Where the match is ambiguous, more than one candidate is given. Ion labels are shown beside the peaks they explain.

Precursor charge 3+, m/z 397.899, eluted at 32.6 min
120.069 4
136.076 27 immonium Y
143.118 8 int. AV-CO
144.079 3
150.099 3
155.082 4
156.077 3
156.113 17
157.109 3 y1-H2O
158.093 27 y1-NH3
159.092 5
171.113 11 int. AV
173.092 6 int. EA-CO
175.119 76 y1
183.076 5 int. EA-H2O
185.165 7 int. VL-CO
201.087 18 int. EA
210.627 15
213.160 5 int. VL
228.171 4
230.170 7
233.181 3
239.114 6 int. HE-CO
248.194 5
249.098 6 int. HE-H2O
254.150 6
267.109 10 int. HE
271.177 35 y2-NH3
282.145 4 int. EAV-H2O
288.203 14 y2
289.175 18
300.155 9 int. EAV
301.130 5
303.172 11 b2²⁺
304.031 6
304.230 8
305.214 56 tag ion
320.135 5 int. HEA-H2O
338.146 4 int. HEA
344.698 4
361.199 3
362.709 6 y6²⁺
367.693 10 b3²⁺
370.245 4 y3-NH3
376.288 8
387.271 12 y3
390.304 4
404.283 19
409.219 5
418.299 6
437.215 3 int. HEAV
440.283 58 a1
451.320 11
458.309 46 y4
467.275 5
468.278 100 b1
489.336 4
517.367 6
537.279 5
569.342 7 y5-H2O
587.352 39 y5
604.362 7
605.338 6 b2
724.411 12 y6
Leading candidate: [TMTpro]-YHEAVLR
Chance of being right: 99%
Elemental formula: C48[13C]7H87N13[15N]2O14; Share of listed intensity explained: 76%; Source protein: Kynurenine 3-monooxygenase (Kmo, O88867); Organism: Rattus norvegicus; Precursor neutral mass: 1190.675 Da

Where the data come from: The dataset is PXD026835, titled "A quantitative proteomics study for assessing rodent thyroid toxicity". The sample was prepared from Rattus norvegicus. The sample: strain: Wistar (RjHan:WI), male; material: liver; fraction: 1. The protease used was trypsin. Fragmentation was carried out by HCD, with Q Exactive HF as the instrument.